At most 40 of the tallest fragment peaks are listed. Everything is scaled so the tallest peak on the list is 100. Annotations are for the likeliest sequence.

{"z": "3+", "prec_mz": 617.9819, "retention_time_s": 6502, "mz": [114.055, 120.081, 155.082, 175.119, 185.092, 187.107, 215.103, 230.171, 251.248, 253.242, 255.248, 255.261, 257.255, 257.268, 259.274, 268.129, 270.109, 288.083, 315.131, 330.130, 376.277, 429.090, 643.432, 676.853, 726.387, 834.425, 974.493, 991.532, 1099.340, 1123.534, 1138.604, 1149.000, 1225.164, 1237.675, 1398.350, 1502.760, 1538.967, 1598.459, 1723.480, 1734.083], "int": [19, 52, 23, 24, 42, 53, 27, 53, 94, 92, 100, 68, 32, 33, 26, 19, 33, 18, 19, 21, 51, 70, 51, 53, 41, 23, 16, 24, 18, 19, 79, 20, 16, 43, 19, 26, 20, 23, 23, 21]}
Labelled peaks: 1138.604 is y(7), 676.853 is y(9) 2+, 230.171 is whole tag, 120.081 is imm. F, 1237.675 is y(8), 185.092 is b(2), 726.387 is y(10) 2+, 991.532 is y(6), 175.119 is y(1), 834.425 is y(12) 2+, 330.130 is int DVD, 114.055 is b(1), 268.129 is b(3)-H2O
Sequence: (ac)-AATDVDVFSNEEK(tmt)R
Assignment confidence: confident, 99%
Chemical formula: C76[13C]4H127N20[15N]O29; Monoisotopic mass: 1850.9213 Da; Precursor mass error: +1.4 ppm; Matched intensity: 33%; From protein: Septin (A0A3Q2FIB7); Position in protein: 2-15; Organism: Cyprinodon variegatus; Precursor neutral mass: 1850.924 Da; Order taken from the database: T3-D4, S9-K13

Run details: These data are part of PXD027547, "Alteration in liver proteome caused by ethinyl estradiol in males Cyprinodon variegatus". Species: Cyprinodon variegatus. Recorded for this sample: run type: fraction series; material: liver; sex: male; TMT mix: 5 ethinyl estradiol 100 ng/L pools and 5 solvent control (DMSO) pools; time: 7 days exposure. Digest: trypsin. Instrument used: LTQ Orbitrap Elite.